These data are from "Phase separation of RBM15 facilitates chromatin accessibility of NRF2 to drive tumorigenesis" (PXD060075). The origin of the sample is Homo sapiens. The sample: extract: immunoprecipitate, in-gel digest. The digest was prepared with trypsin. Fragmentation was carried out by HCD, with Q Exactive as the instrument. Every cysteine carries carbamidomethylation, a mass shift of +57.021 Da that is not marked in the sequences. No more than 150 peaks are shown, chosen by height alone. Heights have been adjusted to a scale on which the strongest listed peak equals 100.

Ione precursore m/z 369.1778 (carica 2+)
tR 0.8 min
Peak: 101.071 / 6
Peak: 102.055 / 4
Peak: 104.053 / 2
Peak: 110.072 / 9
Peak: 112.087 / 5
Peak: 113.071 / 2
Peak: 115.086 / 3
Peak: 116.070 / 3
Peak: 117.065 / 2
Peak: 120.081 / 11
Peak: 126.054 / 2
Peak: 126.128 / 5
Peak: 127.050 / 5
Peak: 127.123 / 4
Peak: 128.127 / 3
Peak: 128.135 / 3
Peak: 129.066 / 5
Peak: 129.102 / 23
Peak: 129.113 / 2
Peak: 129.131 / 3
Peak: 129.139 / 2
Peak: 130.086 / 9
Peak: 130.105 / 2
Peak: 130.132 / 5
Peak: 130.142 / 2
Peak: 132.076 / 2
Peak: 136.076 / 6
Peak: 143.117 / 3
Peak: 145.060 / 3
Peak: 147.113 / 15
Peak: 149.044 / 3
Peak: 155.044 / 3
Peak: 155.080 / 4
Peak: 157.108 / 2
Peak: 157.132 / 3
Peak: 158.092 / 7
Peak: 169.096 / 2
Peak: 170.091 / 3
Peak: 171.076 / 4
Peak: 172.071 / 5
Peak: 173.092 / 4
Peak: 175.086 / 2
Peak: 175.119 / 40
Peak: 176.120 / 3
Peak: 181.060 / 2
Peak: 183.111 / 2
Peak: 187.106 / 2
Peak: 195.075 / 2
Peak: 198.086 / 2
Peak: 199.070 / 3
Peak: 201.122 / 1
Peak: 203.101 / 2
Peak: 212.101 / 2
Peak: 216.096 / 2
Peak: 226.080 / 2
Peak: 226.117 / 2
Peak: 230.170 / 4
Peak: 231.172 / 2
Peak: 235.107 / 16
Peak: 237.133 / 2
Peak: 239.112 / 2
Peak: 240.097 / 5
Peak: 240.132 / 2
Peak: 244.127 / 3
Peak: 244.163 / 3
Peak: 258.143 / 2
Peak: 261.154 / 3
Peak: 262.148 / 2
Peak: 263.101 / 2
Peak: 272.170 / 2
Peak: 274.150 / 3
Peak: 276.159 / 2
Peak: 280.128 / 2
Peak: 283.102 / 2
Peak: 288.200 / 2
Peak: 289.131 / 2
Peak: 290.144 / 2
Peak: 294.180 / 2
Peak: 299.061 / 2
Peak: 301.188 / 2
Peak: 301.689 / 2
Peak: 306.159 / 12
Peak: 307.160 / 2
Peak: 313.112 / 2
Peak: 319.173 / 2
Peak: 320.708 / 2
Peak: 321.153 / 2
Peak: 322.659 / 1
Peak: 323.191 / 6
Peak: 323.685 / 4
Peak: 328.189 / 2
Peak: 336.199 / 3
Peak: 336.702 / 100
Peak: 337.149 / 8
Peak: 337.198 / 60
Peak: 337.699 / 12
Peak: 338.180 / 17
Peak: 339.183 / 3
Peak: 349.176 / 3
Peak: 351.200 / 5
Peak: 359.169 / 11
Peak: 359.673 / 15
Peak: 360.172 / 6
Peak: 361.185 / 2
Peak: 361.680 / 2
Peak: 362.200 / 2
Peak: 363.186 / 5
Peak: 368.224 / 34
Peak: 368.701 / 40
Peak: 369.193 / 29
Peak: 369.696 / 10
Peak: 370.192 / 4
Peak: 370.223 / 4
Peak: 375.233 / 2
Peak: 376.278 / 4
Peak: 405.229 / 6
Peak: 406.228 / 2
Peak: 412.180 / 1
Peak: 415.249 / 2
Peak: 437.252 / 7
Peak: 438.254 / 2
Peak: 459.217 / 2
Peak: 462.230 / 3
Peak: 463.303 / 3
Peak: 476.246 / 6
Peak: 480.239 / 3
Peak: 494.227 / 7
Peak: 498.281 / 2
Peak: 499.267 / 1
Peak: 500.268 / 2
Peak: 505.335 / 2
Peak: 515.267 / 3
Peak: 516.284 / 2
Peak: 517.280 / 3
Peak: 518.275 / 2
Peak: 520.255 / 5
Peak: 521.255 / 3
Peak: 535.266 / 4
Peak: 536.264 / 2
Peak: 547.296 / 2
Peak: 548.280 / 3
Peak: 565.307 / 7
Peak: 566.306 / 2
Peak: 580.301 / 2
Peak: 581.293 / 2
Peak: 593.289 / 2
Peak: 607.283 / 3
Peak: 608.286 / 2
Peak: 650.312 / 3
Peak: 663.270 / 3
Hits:
1. SGVMSEK | 90%
Mods: none; Molecular formula: C29H52N8O12S; Backbone bonds with an ion: 5 of 6; Protein: H/ACA ribonucleoprotein complex subunit DKC1 (DKC1, O60832); Protein's organism: Homo sapiens
Peak identities:
- E immonium, 102.055
- M immonium, 104.053
- a(2), 117.065
- b(2)-H2O, 127.050
- y(1)-H2O, 129.102
- y(1)-NH3, 130.086
- b(2), 145.060
- y(1), 147.113
- b(3)-H2O, 226.117
- b(3), 244.127
- y(2)-H2O, 258.143
- y(3), 363.186
- y(4), 494.227
- y(5), 593.289
- y(6), 650.312